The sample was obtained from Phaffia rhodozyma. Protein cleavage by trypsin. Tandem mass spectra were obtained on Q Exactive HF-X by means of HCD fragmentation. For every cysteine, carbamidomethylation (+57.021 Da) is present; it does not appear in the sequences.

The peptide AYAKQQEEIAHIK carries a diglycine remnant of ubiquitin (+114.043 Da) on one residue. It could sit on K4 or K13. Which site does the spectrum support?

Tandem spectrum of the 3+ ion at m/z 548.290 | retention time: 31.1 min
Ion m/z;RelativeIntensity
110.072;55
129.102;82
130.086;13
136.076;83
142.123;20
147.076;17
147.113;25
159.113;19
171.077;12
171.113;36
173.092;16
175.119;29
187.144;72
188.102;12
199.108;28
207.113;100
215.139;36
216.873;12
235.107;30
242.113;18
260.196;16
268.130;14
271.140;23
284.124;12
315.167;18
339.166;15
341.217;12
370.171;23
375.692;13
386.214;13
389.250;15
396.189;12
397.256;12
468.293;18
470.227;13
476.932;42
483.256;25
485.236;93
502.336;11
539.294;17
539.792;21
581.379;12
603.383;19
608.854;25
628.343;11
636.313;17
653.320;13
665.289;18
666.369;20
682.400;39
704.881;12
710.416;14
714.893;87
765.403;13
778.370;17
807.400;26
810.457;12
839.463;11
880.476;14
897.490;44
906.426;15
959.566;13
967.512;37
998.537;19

The ion evidence from y1 at 147.113, y4 at 468.293 and y8 at 967.512 matches a modified K4 and not a modification on K13. K4 carries the modification: AYAK[+114.0429]QQEEIAHIK.

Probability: 99%
Peaks accounted for: y1 147.113, y2 260.196, y3 397.256, y4 468.293, y5 581.379, y6 710.416, y7 839.463, y8 967.512, y11++ 704.881, b2 235.107, y1-H2O 129.102, y1-NH3 130.086, a2 207.113, immonium H 110.072, immonium Y 136.076